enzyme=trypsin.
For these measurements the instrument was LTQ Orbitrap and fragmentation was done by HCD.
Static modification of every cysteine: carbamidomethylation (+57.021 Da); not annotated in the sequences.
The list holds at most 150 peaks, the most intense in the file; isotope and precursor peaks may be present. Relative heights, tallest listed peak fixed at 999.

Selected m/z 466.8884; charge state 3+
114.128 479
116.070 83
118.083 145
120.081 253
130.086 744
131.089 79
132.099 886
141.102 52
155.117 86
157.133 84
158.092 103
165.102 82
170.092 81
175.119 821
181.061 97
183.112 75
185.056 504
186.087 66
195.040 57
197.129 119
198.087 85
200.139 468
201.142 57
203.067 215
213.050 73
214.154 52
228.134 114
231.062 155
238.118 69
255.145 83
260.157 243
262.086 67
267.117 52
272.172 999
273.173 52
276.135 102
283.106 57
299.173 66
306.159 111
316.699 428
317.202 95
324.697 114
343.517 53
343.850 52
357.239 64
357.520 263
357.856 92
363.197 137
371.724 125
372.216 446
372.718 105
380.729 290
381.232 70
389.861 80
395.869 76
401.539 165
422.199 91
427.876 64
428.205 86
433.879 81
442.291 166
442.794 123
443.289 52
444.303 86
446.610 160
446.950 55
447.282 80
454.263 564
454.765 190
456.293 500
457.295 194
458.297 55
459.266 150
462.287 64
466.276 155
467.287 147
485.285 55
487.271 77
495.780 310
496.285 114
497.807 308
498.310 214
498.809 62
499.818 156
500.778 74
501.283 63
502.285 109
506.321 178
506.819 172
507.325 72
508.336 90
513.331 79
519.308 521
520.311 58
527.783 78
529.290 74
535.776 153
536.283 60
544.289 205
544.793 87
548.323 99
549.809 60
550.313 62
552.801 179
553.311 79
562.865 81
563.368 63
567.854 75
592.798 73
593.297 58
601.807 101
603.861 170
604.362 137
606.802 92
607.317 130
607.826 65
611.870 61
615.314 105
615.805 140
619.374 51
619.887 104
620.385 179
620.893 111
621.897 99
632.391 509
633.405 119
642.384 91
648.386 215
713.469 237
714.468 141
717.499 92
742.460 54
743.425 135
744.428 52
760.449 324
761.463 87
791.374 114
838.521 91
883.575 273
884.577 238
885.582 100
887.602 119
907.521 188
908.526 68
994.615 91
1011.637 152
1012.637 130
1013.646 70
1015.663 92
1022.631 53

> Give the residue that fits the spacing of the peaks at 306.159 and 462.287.
It works out to 156.128, which fits lysine (K) with dimethylation (residue mass 156.126).

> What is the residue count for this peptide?
Its length is 11 residues.

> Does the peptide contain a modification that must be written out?
Yes: oxidation on M4 and dimethylation on K9.

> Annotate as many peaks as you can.
* 175.119 = y_1 +R
* 306.159 = y_2 +M
* 462.287 = y_3 +K(+28.03)
* 519.308 = y_4 +G
* 260.157 = y_4 2+
* 632.391 = y_5 +I
* 316.699 = y_5 2+
* 760.449 = y_6 +Q
* 380.729 = y_6 2+
* 907.521 = y_7 +F
* 454.263 = y_7 2+
* 527.783 = y_8 2+ +M(+15.99)
* 231.062 = b_2 +DD
* 158.092 = y_1-NH3
* 502.285 = y_4-NH3
* 743.425 = y_6-NH3
* 372.216 = y_6-NH3 2+
* 495.780 = y_8-CH4SO 2+
* 213.050 = b_2-H2O
* 203.067 = a_2
* 299.173 = internal-QIG
* 120.081 = imm F
* 317.202 = y_5 2+ M+1
* 372.718 = y_6-NH3 2+ M+1
* 381.232 = y_6 2+ M+1
* 454.765 = y_7 2+ M+1
* 496.285 = y_8-CH4SO 2+ M+1
* 520.311 = y_4 M+1
* 744.428 = y_6-NH3 M+1
* 908.526 = y_7 M+1

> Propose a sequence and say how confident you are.
- DDNM(+15.99)FQIGK(+28.03)MR [probable, 90%]

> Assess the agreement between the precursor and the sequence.
The error is +0.2 ppm relative to the theoretical m/z of 466.8883.